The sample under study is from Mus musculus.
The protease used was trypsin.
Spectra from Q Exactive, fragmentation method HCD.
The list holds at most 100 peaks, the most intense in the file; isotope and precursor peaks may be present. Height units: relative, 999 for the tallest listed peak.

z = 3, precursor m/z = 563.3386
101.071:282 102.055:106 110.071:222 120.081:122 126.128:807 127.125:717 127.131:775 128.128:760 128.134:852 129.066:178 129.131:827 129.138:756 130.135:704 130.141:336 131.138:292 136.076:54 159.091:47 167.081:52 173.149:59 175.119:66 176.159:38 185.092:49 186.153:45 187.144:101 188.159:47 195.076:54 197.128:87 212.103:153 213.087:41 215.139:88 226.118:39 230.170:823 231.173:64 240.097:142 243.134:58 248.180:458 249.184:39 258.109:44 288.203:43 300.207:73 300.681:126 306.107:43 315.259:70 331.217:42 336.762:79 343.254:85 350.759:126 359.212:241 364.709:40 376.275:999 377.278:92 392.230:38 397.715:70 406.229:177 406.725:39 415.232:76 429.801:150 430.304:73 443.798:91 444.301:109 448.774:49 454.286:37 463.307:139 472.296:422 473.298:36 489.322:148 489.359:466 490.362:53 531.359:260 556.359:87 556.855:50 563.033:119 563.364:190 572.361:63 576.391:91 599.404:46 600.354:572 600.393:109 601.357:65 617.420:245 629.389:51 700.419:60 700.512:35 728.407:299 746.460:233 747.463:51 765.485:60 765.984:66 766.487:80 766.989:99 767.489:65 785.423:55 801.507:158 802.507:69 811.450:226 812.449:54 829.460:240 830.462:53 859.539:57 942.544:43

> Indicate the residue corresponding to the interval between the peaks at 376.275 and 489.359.
Gap of 113.084 observed, consistent with residue mass 113.084 for leucine or isoleucine (L/I).

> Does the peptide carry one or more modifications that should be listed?
Yes, namely a TMT 6/10/11-plex tag on the N-terminus and a TMT 6/10/11-plex tag on K10.

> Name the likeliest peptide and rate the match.
- [TMT6plex]-ELQQTLEQLK[TMT6plex] (secure)

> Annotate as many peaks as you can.
- y1, 376.28
- reporter, 128.13
- reporter, 129.13
- cleaved tag, 230.17
- reporter, 126.13
- reporter, 127.13
- reporter, 128.13
- reporter, 129.14
- reporter, 127.13
- reporter, 130.14
- b3, 600.35
- y2, 489.36
- b2, 472.30
- reporter, 130.14
- b4, 728.41
- reporter, 131.14
- Q immonium, 101.07
- y3, 617.42
- b1, 359.21
- b5, 829.46
- y4, 746.46
- b5-H2O, 811.45
- a2, 444.30
- y3-NH3, 600.39
- E immonium, 102.06
- y1 M+1, 377.28
- b3 M+1, 601.36
- cleaved tag M+1, 231.17
- a3, 572.36
- a4, 700.42
- y5, 859.54
- b5-H2O M+1, 812.45
- y2 M+1, 490.36
- b5 M+1, 830.46
- y4 M+1, 747.46
- y3-H2O, 599.40
- b6, 942.54
- a1, 331.22
- b2-H2O, 454.29
- b2 M+1, 473.30

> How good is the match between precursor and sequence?
The calculated m/z equals 563.3380; accordingly, the error equals +1.1 ppm.